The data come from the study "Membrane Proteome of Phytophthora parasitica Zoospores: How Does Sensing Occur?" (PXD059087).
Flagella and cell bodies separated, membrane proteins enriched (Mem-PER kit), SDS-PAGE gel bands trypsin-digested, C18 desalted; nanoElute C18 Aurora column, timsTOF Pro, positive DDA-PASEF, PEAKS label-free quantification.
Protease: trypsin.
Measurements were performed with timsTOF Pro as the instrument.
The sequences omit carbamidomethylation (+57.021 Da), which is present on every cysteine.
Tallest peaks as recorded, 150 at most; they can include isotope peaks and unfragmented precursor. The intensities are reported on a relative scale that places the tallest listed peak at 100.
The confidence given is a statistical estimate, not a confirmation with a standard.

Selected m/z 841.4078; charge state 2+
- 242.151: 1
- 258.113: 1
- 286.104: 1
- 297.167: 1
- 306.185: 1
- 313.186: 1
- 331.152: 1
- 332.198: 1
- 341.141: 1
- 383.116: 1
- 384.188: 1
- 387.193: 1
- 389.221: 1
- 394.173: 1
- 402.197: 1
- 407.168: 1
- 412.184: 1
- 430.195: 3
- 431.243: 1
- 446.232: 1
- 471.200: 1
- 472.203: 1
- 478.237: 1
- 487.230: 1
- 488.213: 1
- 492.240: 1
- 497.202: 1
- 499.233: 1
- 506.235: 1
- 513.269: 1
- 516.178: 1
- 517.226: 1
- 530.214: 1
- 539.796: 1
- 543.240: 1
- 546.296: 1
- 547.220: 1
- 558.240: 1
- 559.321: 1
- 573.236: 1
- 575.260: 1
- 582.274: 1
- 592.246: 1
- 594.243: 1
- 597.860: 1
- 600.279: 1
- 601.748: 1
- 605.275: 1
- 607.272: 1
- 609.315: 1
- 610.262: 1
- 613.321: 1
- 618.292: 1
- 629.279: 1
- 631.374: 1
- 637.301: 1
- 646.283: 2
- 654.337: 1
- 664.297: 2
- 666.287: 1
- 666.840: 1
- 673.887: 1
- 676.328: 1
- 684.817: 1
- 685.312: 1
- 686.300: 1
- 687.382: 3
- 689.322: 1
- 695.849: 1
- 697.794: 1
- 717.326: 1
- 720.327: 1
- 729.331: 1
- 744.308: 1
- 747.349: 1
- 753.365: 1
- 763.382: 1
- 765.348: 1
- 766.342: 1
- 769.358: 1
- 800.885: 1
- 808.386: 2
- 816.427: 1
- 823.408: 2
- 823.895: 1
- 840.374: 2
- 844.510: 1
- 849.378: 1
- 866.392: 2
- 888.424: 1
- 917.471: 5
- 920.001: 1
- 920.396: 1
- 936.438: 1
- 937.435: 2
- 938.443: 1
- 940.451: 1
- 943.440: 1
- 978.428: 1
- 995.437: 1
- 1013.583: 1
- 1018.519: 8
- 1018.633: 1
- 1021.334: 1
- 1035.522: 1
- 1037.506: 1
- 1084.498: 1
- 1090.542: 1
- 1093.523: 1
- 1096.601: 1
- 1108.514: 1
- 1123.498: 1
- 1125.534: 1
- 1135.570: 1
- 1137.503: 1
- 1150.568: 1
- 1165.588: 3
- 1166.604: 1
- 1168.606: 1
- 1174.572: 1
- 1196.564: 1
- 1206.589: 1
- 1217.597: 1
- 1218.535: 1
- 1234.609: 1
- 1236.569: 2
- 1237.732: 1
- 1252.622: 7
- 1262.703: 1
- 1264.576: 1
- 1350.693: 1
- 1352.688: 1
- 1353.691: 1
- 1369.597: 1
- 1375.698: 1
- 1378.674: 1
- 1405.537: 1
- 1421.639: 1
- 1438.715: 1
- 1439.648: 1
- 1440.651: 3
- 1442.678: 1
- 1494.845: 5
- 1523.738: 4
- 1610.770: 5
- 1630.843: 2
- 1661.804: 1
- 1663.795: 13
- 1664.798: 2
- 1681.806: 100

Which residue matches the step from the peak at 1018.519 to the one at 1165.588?
Delta = 147.069; match: phenylalanine (F) (residue mass 147.068).

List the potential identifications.
- ASN(+0.98)GVSFTTEGALNANK	good, 95%

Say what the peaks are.
y4 (446.232), y5 (559.321), y7 (687.382), y8 (816.427), y9 (917.471), y10 (1018.519), y11 (1165.588), y12 (1252.622), y15 (1523.738), y16 (1610.770), b5 (430.195), b6 (517.226), b7 (664.297), b8 (765.348), b9 (866.392), b10 (995.437), b12 (1123.498), b13 (1236.569), y12-18 (1234.609), y14-18^2+ (695.849), y15-18^2+ (753.365), b5-18 (412.184), b7-18 (646.283), a5 (402.197), precursor (1681.806), int. GAL (242.151)

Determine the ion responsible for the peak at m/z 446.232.
The peak at m/z 446.232 is y4: the last 4 residues (NANK), charge 1+.